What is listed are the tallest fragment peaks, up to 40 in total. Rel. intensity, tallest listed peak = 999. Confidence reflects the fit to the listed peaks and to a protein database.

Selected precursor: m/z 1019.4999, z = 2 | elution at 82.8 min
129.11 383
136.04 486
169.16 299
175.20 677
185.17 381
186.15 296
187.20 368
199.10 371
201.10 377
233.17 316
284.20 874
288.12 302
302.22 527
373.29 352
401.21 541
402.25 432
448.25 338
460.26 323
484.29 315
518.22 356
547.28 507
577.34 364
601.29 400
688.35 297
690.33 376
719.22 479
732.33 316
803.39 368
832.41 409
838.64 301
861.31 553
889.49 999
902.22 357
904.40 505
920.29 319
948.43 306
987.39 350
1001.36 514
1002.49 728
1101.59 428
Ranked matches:
#1 AVDNTDSYAVLGLGDVAMAR (0.90)
Modified residues: none | Elemental formula: C86H140N24O31S | Bond coverage: 8 of 19 | Neutral mass: 2036.985 Da
What each peak is: 889.49 = y9, 1002.49 = y10, 175.20 = y1, 547.28 = y5, 136.04 = imm(Y), 719.22 = y7, 1101.59 = y11, 832.41 = y8, 448.25 = y4

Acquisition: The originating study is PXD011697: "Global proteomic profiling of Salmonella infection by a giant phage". The sample was prepared from Salmonella phage SPN3US. The digest was prepared with trypsin. Tandem mass spectra were obtained on Orbitrap Fusion Lumos. The fragment scans are low resolution (about ±0.5 m/z).